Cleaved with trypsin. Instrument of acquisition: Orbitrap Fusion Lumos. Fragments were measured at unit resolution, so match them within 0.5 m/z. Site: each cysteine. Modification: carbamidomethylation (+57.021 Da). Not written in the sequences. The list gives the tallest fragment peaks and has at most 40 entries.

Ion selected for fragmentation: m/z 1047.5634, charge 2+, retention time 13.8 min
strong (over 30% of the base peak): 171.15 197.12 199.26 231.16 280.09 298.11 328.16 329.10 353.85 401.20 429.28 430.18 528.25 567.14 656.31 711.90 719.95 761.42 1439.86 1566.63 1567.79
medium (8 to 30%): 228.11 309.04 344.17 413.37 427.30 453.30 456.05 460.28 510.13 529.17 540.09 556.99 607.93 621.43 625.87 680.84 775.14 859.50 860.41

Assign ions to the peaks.
171.15 → a2
199.26 → b2
280.09 → b3-H2O
298.11 → b3
401.20 → y3
429.28 → b4
510.13 → b5-H2O
528.25 → b5
656.31 → b6
719.95 → y13²⁺
761.42 → y6
775.14 → y14-H2O²⁺
860.41 → y7
1566.63 → y14
1567.79 → y14 iso1

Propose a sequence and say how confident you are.
TPVMVQPGAPQQVMTQIIR [99%]

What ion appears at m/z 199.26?
For m/z 199.26, the assignment is b2: the first 2 residues (TP), charge 1+.

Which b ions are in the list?
b2, b3, b4, b5 and b6.